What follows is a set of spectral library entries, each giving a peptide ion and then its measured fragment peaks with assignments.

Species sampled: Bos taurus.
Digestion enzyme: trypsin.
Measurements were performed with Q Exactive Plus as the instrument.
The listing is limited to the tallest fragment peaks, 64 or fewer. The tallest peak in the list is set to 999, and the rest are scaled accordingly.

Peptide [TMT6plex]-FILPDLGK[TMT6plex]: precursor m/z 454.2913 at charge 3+
mz 110.0715; rel_int 290
mz 111.0443; rel_int 45
mz 114.0911; rel_int 226
mz 120.0807; rel_int 73; ion Imm-F
mz 122.8980; rel_int 37
mz 133.0856; rel_int 42
mz 136.0753; rel_int 48
mz 143.1176; rel_int 38
mz 145.0048; rel_int 40
mz 170.0177; rel_int 37
mz 172.2199; rel_int 39
mz 173.1499; rel_int 43
mz 176.1604; rel_int 57
mz 185.0917; rel_int 177; ion internal PD-28
mz 188.1590; rel_int 48
mz 208.1327; rel_int 92
mz 209.1647; rel_int 53
mz 212.1642; rel_int 100
mz 213.0866; rel_int 322; ion internal PD
mz 229.1684; rel_int 54
mz 229.1902; rel_int 53
mz 230.1698; rel_int 711; ion intact tag
mz 231.6674; rel_int 48
mz 237.3633; rel_int 38
mz 245.8580; rel_int 40
mz 248.1807; rel_int 75
mz 262.2111; rel_int 86
mz 280.1657; rel_int 80
mz 289.2602; rel_int 39
mz 321.2128; rel_int 42
mz 321.6943; rel_int 44
mz 322.2478; rel_int 55
mz 335.4492; rel_int 42
mz 349.2432; rel_int 213; ion a1
mz 376.2784; rel_int 266; ion y1
mz 377.2375; rel_int 676; ion b1
mz 379.7322; rel_int 64; ion y5^2
mz 432.2939; rel_int 48
mz 433.2961; rel_int 999; ion y2
mz 435.3284; rel_int 58
mz 436.3354; rel_int 291
mz 462.3268; rel_int 184; ion a2
mz 489.3313; rel_int 87
mz 490.3216; rel_int 824; ion b2
mz 503.2830; rel_int 63
mz 546.3808; rel_int 299; ion y3
mz 603.4098; rel_int 453; ion b3
mz 604.4021; rel_int 115
mz 643.3889; rel_int 62
mz 661.4076; rel_int 203; ion y4
mz 758.4608; rel_int 66; ion y5
mz 815.4857; rel_int 270; ion b5
mz 1096.7375; rel_int 53
mz 1202.8699; rel_int 46
ID confidence: 0.99

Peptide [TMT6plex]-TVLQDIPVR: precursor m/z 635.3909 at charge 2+
mz 102.0552; rel_int 86
mz 110.0714; rel_int 719
mz 120.0809; rel_int 136
mz 133.0431; rel_int 84
mz 136.0756; rel_int 102
mz 158.0926; rel_int 79; ion y1-17
mz 169.1332; rel_int 138
mz 173.1496; rel_int 83
mz 175.1187; rel_int 535; ion y1
mz 176.1594; rel_int 89
mz 186.1526; rel_int 60
mz 188.1588; rel_int 111
mz 197.1279; rel_int 103
mz 229.1672; rel_int 56
mz 230.1698; rel_int 999; ion intact tag
mz 244.0923; rel_int 68
mz 257.1607; rel_int 67; ion y2-17
mz 303.2227; rel_int 78; ion a1
mz 315.2589; rel_int 73
mz 331.2169; rel_int 221; ion b1
mz 343.2537; rel_int 152
mz 352.2519; rel_int 263
mz 354.2128; rel_int 319; ion y3-17
mz 357.1770; rel_int 76; ion internal LQD
mz 371.2392; rel_int 194; ion y3
mz 376.2750; rel_int 326
mz 398.2621; rel_int 84
mz 402.2930; rel_int 72; ion a2
mz 430.2863; rel_int 239; ion b2
mz 447.3135; rel_int 75
mz 455.7342; rel_int 88
mz 457.2955; rel_int 54
mz 484.2484; rel_int 58
mz 484.3231; rel_int 878; ion y4
mz 506.3157; rel_int 57
mz 523.3428; rel_int 98
mz 528.3340; rel_int 61
mz 543.3685; rel_int 177; ion b3
mz 550.3408; rel_int 104
mz 590.4064; rel_int 96
mz 591.3625; rel_int 59
mz 608.3919; rel_int 75
mz 612.3898; rel_int 244
mz 613.3816; rel_int 187
mz 626.3898; rel_int 86; ion parent-18^2
mz 630.3782; rel_int 57
mz 651.3229; rel_int 99
mz 657.3754; rel_int 139
mz 658.3879; rel_int 287
mz 680.3780; rel_int 199
mz 686.4072; rel_int 57
mz 687.4139; rel_int 70
mz 786.4544; rel_int 709; ion b5
mz 823.3985; rel_int 73
mz 840.4960; rel_int 68; ion y7
mz 899.5364; rel_int 117; ion b6
mz 912.5179; rel_int 161
mz 939.5734; rel_int 93
mz 1040.6094; rel_int 126
mz 1068.6202; rel_int 59
mz 1094.6329; rel_int 92
mz 1111.6545; rel_int 292
mz 1112.6501; rel_int 699
mz 1115.6594; rel_int 384
ID confidence: 0.99

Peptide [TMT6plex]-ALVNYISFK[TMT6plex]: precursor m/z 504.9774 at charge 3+
mz 110.0713; rel_int 55
mz 119.0491; rel_int 79
mz 120.0807; rel_int 240; ion Imm-F
mz 133.0854; rel_int 42
mz 136.0755; rel_int 999; ion Imm-Y
mz 149.0445; rel_int 190
mz 150.0450; rel_int 52
mz 151.0416; rel_int 40
mz 167.0551; rel_int 371
mz 168.0548; rel_int 79
mz 169.0526; rel_int 43
mz 176.1588; rel_int 33
mz 188.1596; rel_int 28
mz 197.1290; rel_int 23
mz 198.1240; rel_int 26
mz 207.1124; rel_int 55
mz 221.0832; rel_int 23
mz 226.1183; rel_int 35
mz 230.1698; rel_int 450; ion intact tag
mz 239.0944; rel_int 57
mz 248.1813; rel_int 35
mz 249.1596; rel_int 90; ion internal YI-28
mz 272.1956; rel_int 48
mz 273.2112; rel_int 40; ion a1
mz 277.1539; rel_int 38; ion internal YI
mz 280.1595; rel_int 45
mz 281.0503; rel_int 68
mz 283.0515; rel_int 30
mz 299.0610; rel_int 463
mz 301.0588; rel_int 258
mz 301.2073; rel_int 153; ion b1
mz 344.9756; rel_int 100
mz 345.9752; rel_int 132
mz 346.9737; rel_int 128
mz 359.0278; rel_int 32
mz 360.0292; rel_int 74
mz 361.0258; rel_int 60
mz 367.2267; rel_int 23
mz 375.2714; rel_int 23
mz 376.2753; rel_int 341; ion y1
mz 379.2638; rel_int 52
mz 386.2945; rel_int 52; ion a2
mz 414.2910; rel_int 281; ion b2
mz 415.0337; rel_int 32
mz 416.0358; rel_int 91
mz 418.9969; rel_int 25
mz 471.3142; rel_int 33
mz 485.3664; rel_int 39; ion a3
mz 487.3117; rel_int 70
mz 501.8226; rel_int 29
mz 512.3626; rel_int 22
mz 513.3585; rel_int 245; ion b3
mz 523.3432; rel_int 155; ion y2
mz 529.3538; rel_int 47
mz 559.3359; rel_int 41
mz 599.4069; rel_int 55; ion a4
mz 609.3731; rel_int 34
mz 610.3754; rel_int 500; ion y3
mz 626.4003; rel_int 37
mz 627.4019; rel_int 668; ion b4
mz 642.4356; rel_int 41
mz 723.4584; rel_int 42; ion y4
mz 762.4678; rel_int 96; ion a5
mz 790.4651; rel_int 155; ion b5
ID confidence: 0.99